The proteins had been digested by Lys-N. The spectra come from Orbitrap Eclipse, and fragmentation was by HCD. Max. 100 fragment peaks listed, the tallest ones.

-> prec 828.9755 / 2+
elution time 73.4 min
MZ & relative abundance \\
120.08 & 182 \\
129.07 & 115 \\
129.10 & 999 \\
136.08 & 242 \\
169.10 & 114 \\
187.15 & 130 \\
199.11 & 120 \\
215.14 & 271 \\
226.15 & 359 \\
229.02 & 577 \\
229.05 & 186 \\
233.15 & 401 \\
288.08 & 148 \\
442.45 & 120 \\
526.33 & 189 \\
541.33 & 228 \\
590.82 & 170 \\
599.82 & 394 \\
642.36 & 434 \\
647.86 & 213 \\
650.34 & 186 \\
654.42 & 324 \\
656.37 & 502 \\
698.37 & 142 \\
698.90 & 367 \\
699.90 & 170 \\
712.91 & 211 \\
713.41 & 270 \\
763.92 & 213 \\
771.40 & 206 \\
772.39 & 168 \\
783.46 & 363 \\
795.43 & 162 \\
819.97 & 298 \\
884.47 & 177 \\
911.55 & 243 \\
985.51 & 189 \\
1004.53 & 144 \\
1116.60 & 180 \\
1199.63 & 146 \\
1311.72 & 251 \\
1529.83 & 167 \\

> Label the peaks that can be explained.
* 233.15 = y2 +TL
* 226.15 = b2 +KP
* 541.33 = b5 +TTI
* 654.42 = b6 +I
* 783.46 = b7 +E
* 911.55 = b8 +K
* 599.82 = b11^2 +N(deam)GD
* 1311.72 = b12 +I
* 656.37 = b12^2
* 712.91 = b13^2 +L
* 215.14 = y2-H2O
* 590.82 = b11-H2O^2
* 819.97 = precursor-H2O^2
* 199.11 = PT internal
* 288.08 = N(deam)GD internal
* 526.33 = PTTII internal
* 713.41 = b13^2 isotope

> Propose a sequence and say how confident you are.
KPTTIIEKN(deam)GDILTL, good